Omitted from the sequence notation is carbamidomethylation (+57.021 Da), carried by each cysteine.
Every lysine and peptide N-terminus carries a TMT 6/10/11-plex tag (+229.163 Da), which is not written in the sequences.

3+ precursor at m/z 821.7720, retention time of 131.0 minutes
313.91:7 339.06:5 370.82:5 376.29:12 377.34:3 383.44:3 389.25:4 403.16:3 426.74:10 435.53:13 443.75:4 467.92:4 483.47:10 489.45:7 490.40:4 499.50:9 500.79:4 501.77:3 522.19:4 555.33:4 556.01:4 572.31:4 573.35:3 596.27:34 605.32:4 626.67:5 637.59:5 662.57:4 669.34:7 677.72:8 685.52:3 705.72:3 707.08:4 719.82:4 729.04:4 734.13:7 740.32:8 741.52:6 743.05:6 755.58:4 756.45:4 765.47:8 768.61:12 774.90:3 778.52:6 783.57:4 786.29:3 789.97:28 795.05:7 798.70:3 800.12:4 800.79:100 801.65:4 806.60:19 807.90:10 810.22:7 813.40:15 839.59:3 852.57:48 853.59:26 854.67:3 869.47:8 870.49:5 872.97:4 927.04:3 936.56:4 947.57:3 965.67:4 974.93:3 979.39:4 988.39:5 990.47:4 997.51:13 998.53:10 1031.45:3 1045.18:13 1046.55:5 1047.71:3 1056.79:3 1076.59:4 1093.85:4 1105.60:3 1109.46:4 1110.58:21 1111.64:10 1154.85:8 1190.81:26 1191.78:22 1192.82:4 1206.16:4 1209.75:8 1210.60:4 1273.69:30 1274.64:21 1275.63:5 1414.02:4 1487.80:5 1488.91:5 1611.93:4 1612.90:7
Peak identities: 376.29 -> y1, 489.45 -> y2, 755.58 -> y4, 852.57 -> y5, 426.74 -> y5^2, 965.67 -> y6, 483.47 -> y6^2, 1093.85 -> y7, 1190.81 -> y8, 596.27 -> y8^2, 677.72 -> y9^2, 734.13 -> y10^2, 669.34 -> b3, 740.32 -> b4, 869.47 -> b5, 435.53 -> b5^2, 997.51 -> b6, 499.50 -> b6^2, 1110.58 -> b7, 1273.69 -> b8, 1611.93 -> b11, 806.60 -> b11^2, 377.34 -> y1 13C, 853.59 -> y5 13C, 870.49 -> b5 13C, 998.53 -> b6 13C, 1111.64 -> b7 13C, 1191.78 -> y8 13C, 1274.64 -> b8 13C
Top hit: EYM[Oxidation]AEQIYPQLPEHLK
Conf.: 0.99
Modified residues: oxidation on M3 | Chemical formula: C107[13C]8H177N23[15N]2O32S | Monoisotopic mass: 2462.2921 Da | Error: +0.8 ppm | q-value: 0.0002 | Residues the ladder does not order: E1-M3, E13-H14

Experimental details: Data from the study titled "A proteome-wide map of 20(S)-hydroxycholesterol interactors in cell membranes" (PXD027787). The sample is from Mus musculus. A biotinylated, photoreactive chemoproteomics probe mimicking the osteogenic oxysterol 20(S)-hydroxycholesterol was used to map its protein interactors in membranes of living mouse fibroblasts. Probe pulldowns with competition by 20(S)-hydroxycholesterol and related sterols were quantified by TMT multiplexing or label-free analysis. Biotinylated probe pulldowns from NIH3T3 cell lysates; on-bead reduction, alkylation and trypsin digestion; C18 stage-tip desalting; TMT6/TMT10 labelling or label-free; Orbitrap Eclipse with real-time search and Q Exactive HF. Sample conditions: strain: NIH3T3; material: cell lysate; extract: biotinylated 20(S)-hydroxycholesterol probe pulldown; method: TMT10plex labelling, real-time search. The enzyme used for digestion was trypsin. Precursors were fragmented using CID. Low-resolution MS/MS; allow 0.5 m/z on fragment masses.